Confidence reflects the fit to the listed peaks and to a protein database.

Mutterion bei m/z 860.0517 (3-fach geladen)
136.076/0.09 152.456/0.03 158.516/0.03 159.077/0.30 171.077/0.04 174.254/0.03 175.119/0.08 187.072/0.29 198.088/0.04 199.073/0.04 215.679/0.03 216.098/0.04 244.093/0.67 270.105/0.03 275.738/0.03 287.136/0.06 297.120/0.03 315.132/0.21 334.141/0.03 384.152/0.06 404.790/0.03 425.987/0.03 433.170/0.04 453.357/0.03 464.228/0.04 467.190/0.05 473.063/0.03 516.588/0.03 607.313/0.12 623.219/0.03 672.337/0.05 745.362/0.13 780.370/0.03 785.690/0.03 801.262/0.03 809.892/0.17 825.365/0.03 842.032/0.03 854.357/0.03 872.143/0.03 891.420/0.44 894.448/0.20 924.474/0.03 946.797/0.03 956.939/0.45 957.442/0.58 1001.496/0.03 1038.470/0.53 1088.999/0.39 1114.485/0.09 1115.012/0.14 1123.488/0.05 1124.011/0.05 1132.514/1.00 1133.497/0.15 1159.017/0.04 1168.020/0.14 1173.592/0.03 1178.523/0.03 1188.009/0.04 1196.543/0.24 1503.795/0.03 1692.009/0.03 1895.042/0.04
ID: DAGASTYMYEFEYRPSFVSAMR
Probability correct: 99%
Modified residues: none
Chemical formula: C115H164N28O36S2
Precursor error: +1.1 ppm
Bond coverage: 13 of 21
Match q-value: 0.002
Measured neutral mass: 2577.133 Da
Interpreted peaks: 1132.51 is y18^2+; 244.09 is b3; 957.44 is y15^2+ isotope; 1038.47 is y16^2+; 956.94 is y15^2+; 891.42 is y14^2+; 1089.00 is y17^2+; 159.08 is a2; 187.07 is b2; 1196.54 is y20^2+; 315.13 is b4; 894.45 is y8; 809.89 is y13^2+; 1168.02 is y19^2+; 745.36 is y12^2+; 607.31 is y10^2+; 136.08 is Y immonium; 175.12 is y1; 384.15 is b5-H2O; 287.14 is a4; 1124.01 is y18-NH3^2+; 216.10 is a3; 464.23 is y4; 1159.02 is y19-H2O^2+; 297.12 is b4-H2O; 780.37 is y7-NH3

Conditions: Species: Mus musculus. Whole EDL and soleus muscles or 20-30 mg adipose explants incubated 4 h in carbogenated serum-free EX-CELL 325 PF CHO medium; medium centrifuged 300 x g and supernatant analysed by LC-MS/MS on LTQ Orbitrap Elite or Q Exactive HF. Recorded for this sample: material: visceral (epididymal) adipose tissue explant secretome; treatment: exercise training; health: obese; medium: EX-CELL 325 PF CHO serum-free medium. Digest: trypsin.